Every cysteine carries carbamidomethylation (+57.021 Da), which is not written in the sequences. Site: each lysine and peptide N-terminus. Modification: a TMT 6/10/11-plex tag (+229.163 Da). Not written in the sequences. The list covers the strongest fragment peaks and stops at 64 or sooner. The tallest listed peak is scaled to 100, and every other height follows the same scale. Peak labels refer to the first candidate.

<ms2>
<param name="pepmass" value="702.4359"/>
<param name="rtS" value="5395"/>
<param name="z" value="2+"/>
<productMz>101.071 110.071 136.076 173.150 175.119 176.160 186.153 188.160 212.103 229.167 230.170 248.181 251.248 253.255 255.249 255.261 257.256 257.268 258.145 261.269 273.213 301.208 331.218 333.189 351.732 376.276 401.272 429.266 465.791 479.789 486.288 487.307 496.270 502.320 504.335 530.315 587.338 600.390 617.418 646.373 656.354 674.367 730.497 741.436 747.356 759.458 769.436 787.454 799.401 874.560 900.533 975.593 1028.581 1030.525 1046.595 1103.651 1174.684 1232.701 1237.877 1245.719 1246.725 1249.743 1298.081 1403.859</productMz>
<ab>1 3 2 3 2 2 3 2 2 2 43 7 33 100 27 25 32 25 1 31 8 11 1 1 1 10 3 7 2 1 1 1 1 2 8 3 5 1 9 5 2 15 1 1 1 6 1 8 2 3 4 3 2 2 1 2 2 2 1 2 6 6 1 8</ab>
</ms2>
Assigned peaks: 376.276: y1+ +K; 504.335: y2+ +Q; 617.418: y3+ +L; 730.497: y4+ +I; 874.560: y6+ +GS; 975.593: y7+ +T; 1103.651: y8+ +Q; 301.208: b1+ +A; 429.266: b2+ +Q; 530.315: b3+ +T; 587.338: b4+ +G; 674.367: b5+ +S; 787.454: b6+ +I; 900.533: b7+ +L; 1028.581: b8+ +Q; 487.307: y2-NH3+; 600.390: y3-NH3+; 479.789: y7-NH3++; 656.354: b5-H2O+; 769.436: b6-H2O+; 273.213: a1+; 401.272: a2+; 502.320: a3+; 646.373: a5+; 759.458: a6+; 1403.859: precursor+; 258.145: int. GSI; 101.071: imm Q; 230.170: tag ion
Interpretation: AQTGSILQK 0.99
Mods: only the fixed ones; Cleavages seen: 8 of 8; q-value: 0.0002; Observed mass: 1402.857 Da; Stretches of unproven order: none

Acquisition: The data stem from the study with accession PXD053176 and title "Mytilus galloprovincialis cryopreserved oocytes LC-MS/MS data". organism=Mytilus galloprovincialis. Recorded for this sample: material: oocytes; multiplexed conditions: seawater control, DMSO 1.5 M, ethylene glycol 1.5 M, each cryoprotectant with flash freezing or monitored slow freezing; fraction: 6. The protease here was trypsin. MS instrument: LTQ Orbitrap Elite.